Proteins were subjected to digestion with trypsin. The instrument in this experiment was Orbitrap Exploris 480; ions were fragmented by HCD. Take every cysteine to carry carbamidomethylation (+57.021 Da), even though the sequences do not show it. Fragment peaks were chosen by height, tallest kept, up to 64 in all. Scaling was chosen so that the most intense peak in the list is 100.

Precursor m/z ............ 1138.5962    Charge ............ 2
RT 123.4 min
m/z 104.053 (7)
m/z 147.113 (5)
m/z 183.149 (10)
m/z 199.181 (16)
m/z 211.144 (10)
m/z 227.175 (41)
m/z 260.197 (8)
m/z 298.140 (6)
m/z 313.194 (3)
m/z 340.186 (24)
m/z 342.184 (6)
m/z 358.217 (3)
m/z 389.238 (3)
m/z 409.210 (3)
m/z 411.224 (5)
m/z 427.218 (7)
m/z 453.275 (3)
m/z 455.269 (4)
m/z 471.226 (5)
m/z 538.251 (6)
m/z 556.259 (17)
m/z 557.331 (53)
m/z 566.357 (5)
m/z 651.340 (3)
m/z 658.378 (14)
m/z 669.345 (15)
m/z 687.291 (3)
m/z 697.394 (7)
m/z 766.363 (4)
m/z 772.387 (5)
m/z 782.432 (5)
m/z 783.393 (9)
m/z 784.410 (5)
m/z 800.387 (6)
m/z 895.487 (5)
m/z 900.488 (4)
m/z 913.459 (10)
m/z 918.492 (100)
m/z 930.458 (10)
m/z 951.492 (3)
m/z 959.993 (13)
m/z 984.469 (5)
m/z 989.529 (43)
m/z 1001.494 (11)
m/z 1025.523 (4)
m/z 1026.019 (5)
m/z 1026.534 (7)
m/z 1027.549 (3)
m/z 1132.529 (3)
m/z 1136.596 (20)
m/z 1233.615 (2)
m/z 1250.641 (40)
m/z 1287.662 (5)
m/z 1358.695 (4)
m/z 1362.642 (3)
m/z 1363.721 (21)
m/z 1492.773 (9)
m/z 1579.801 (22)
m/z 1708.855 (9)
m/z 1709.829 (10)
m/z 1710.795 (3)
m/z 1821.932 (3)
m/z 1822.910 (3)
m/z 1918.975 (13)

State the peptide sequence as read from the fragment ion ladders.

Precursor m/z 1138.5962, charge 2+, neutral mass 2275.178 Da.

Take water plus a proton (19.018) as the start and read the y series from the C-terminus:
y1 147.113: +128.095 = K
y2 260.197: +113.084 = L/I
y3 389.238: +129.041 = E
y5 557.331: +168.093 = a gap, perhaps A + P
y6 658.378: +101.047 = T
y8 918.492: +260.114 = a gap, perhaps L/I + M(+15.99), or P + Y
y9 989.529: +71.037 = A
y10 1136.596: +147.067 = F
y11 1250.641: +114.045 = N
y12 1363.721: +113.080 = L/I
y13 1492.773: +129.052 = E
y14 1579.801: +87.028 = S
y15 1708.855: +129.054 = E
y16 1821.932: +113.077 = L/I
y17 1918.975: +97.043 = P
Last y ion to MH+: 357.21 = a gap (residues unknown)

b series, reading in from the N-terminus, initial value a proton (1.007):
b2 227.175: +226.168 = maybe L/I + L/I
b3 358.217: +131.042 = M
b4 455.269: +97.052 = P
b6 697.394: +242.125 = a gap, perhaps E + L/I, or K + N
b8 913.459: +216.065 = a gap, perhaps D + T, or E + S
b? 1287.662: +374.203 = a gap (residues unknown)
b? 1358.695: +71.033 = A

The steps fix [226.168 Da]MPLESELNFA[260.114 Da]T[168.093 Da]ELK, where a mass stands for residues that they leave open. I and L are not distinguished.

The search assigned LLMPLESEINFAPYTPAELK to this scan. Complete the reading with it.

Gap 226.168 -> LL (226.168)
Gap 260.114 -> PY (260.116)
Gap 168.093 -> PA (168.090)
Total: 2275.181 Da calculated, 2275.178 Da from the precursor.

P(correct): 99%
Peaks accounted for: 104.053 is imm. M, 147.113 is y1, 183.149 is internal PL-CO, 199.181 is a2, 211.144 is internal PL, 227.175 is b2, 260.197 is y2, 298.140 is internal PAE, 340.186 is internal PLE, 342.184 is internal LMP, 358.217 is b3, 389.238 is y3, 411.224 is internal PAEL, 427.218 is internal PLES, 455.269 is b4, 471.226 is internal MPLE, 556.259 is internal PLESE, 557.331 is y5, 658.378 is y6, 669.345 is internal PLESEI, 697.394 is b6, 900.488 is y8-H2O, 913.459 is b8, 918.492 is y8, 951.492 is y17-NH3^2, 959.993 is y17^2, 989.529 is y9, 1025.523 is y18^2, 1026.019 is y18^2 13C, 1136.596 is y10, 1233.615 is y11-NH3, 1250.641 is y11, 1287.662 is b11, 1358.695 is b12, 1363.721 is y12, 1492.773 is y13, 1579.801 is y14, 1708.855 is y15, 1821.932 is y16, 1918.975 is y17